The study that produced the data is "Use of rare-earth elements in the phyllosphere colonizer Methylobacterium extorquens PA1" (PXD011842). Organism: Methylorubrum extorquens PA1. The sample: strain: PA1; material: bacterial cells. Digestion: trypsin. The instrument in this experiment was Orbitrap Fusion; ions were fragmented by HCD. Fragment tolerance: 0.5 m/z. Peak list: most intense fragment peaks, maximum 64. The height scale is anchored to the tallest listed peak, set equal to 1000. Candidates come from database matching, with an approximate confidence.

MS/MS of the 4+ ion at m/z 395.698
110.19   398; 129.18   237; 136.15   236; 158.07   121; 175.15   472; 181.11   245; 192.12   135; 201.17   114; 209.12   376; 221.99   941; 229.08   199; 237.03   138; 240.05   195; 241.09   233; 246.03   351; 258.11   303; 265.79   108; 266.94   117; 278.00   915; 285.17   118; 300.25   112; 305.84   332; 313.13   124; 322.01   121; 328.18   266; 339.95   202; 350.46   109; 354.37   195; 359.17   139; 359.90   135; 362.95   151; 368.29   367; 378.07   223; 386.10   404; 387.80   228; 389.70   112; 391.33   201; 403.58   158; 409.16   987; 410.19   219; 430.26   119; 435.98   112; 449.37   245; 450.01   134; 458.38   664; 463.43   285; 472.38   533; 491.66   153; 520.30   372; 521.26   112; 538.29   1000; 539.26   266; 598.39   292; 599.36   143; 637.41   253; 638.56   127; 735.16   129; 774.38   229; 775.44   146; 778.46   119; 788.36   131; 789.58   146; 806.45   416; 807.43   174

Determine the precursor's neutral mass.
A neutral mass of 1578.763 Da follows from (m/z − 1.00728) × 4.

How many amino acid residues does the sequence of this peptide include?
13 residues.

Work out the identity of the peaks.
175.15  y1 +R
409.16  y3 +YA
538.29  y4 +E
637.41  y5 +V
774.38  y6 +H
387.80  y6^2
258.11  b2 +TR
386.10  b3 +Q
598.39  b5 +PD
368.29  b6^2 +H
806.45  b7 +A
472.38  b8^2 +H
158.07  y1-NH3
246.03  y2 or b6^3
110.19  immonium H
136.15  immonium Y
410.19  y3+i
539.26  y4+i
599.36  b5+i
638.56  y5+i
775.44  y6+i
807.43  b7+i

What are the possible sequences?
TRQPDHAHVEYAR, confident, 99%